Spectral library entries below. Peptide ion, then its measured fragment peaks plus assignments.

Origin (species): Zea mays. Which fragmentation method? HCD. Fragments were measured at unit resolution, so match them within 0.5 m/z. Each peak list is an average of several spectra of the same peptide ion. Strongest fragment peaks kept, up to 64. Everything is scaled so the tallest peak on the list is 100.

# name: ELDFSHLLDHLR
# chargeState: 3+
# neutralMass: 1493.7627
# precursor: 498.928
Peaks
129.3 [14]
136.0 [8]
137.0 [7]
141.1 [8]
175.1 [35] y1
179.1 [7]
197.1 [100]
198.1 [7]
207.2 [10]
208.1 [6]
213.2 [10] y3^2
215.2 [37] a2
223.2 [10]
225.1 [60] b2-18
235.1 [32]
251.2 [18]
253.3 [8] b4^2
263.1 [8]
270.8 [8] y4^2
288.3 [16] y2
327.3 [7] y5^2
331.1 [6]
338.3 [17]
340.2 [11] b3-18
354.2 [7]
366.2 [7]
372.3 [13]
380.0 [8] y9^3
383.6 [11]
412.4 [6]
418.4 [6]
425.3 [85] y3
426.3 [14] y3 M+1
452.4 [49] y7^2
459.4 [9]
469.3 [16] b8-18^2
479.3 [8]
485.4 [8]
487.0 [27] y8-18^2
488.0 [6]
495.9 [47] y8^2
540.3 [47] y4
541.4 [6] y4 M+1
557.5 [9]
566.4 [7]
569.5 [24] y9^2
572.3 [7]
574.3 [7] b5-18
600.4 [10]
609.6 [9]
618.0 [18] y10-18^2
627.0 [64] y10^2
628.0 [6]
635.5 [7] y5-18
653.5 [86] y5
654.5 [15] y5 M+1
683.5 [7] y11^2
711.4 [7] b6-18
713.5 [7]
766.5 [91] y6
767.6 [25] y6 M+1
828.5 [9]
903.6 [15] y7
990.7 [13] y8
$$$$
Estimated confidence: confident, 99%

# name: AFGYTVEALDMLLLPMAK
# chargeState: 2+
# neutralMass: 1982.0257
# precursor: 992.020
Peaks
129.5 [5]
136.0 [16] immonium Y
173.2 [5]
191.1 [16] a2
193.1 [6]
201.2 [9] b2-18 or y2-17
218.2 [17] y2
219.1 [16]
229.2 [9]
247.2 [4]
276.2 [20] b3
301.2 [4]
304.2 [9]
322.2 [5]
349.3 [6] y3
359.2 [5]
360.2 [6]
375.3 [5]
401.3 [4]
403.3 [4]
411.3 [10] a4
413.3 [4]
428.3 [4] y4-18
446.3 [100] y4
447.3 [22] y4 M+1
448.3 [4]
451.3 [6]
458.3 [5]
473.3 [7]
474.3 [4]
522.3 [7] b5-18
540.4 [5] b5
541.4 [6] y5-18
542.3 [5]
544.4 [5]
559.4 [23] y5
560.4 [10] y5 M+1
586.4 [6]
593.4 [4]
621.4 [8] b6-18
655.4 [4] y6-17
657.5 [7]
658.4 [4]
672.5 [10] y6
673.5 [11]
750.5 [4] b7-18
768.5 [5] b7
772.6 [4]
785.6 [6] y7
786.5 [10]
916.6 [8] y8
917.6 [4] y8 M+1
1031.6 [12] y9
1032.6 [7] y9 M+1
1144.7 [11] y10
1145.7 [7] y10 M+1
1215.8 [12] y11
1216.8 [9] y11 M+1
1344.8 [15] y12
1345.8 [12] y12 M+1
1443.9 [7] y13
1444.9 [6] y13 M+1
1545.0 [7] y14
1546.0 [6] y14 M+1
$$$$
Estimated confidence: confident, 99%